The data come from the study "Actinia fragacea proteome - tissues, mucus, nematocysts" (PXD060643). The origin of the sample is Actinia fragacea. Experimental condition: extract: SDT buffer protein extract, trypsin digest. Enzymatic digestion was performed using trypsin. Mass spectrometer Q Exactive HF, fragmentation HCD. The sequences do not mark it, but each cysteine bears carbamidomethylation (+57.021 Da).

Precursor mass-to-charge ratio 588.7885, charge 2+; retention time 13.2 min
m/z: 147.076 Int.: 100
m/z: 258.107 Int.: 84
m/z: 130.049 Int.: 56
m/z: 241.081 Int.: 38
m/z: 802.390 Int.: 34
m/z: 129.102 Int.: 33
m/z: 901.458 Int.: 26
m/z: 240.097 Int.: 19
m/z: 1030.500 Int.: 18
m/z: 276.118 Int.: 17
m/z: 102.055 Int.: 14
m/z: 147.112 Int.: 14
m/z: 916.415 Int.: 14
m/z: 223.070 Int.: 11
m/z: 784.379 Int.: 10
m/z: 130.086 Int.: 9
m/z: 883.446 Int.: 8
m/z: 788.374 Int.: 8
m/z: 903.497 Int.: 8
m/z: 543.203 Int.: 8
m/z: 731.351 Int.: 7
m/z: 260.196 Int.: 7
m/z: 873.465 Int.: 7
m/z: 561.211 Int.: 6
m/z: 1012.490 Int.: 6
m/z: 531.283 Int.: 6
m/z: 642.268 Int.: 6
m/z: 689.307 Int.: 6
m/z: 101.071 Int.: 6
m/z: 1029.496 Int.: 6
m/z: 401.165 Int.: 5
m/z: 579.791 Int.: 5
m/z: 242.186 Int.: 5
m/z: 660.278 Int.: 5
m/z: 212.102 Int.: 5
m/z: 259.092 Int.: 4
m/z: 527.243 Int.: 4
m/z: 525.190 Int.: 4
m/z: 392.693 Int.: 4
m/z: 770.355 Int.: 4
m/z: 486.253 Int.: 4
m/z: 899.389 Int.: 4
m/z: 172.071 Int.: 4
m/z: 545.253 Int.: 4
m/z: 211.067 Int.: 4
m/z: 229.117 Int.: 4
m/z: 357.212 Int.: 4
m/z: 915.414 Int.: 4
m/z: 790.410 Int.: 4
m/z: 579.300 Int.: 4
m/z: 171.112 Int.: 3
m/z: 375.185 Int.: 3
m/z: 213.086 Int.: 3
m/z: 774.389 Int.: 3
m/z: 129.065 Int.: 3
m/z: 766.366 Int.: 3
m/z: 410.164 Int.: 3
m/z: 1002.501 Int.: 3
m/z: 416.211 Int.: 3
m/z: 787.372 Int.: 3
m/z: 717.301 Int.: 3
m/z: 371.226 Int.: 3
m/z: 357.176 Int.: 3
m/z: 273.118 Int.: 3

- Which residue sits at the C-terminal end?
  Glutamine (Q).

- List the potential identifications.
  IKDETGSAVEQ 0.99

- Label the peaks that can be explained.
  - y1, 147.08
- y2, 276.12
- y3, 375.19
- b2, 242.19
- b3, 357.21
- b4, 486.25
- b7, 731.35
- b8, 802.39
- b9, 901.46
- b10, 1030.50
- y1-H2O, 129.07
- y1-NH3, 130.05
- y2-H2O, 258.11
- y2-NH3, 259.09
- y3-H2O, 357.18
- b8-H2O, 784.38
- b8-H2O^2, 392.69
- b9-H2O, 883.45
- b10-H2O, 1012.49
- a9, 873.47
- a10, 1002.50
- internal AV, 171.11
- internal VE, 229.12
- immonium Q, 101.07
- immonium E, 102.06

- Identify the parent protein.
  GPI-anchored protein pfl2 (LOC116288024, A0A6P8H562, Actinia tenebrosa), residues 334 to 344.

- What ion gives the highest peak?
  Peak at m/z 147.076, assigned y1: the last residue (Q), charge 1+.

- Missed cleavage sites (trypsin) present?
  1 in total, after K2.

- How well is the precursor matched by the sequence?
  Error -3.9 ppm vs. calculated m/z 588.7908.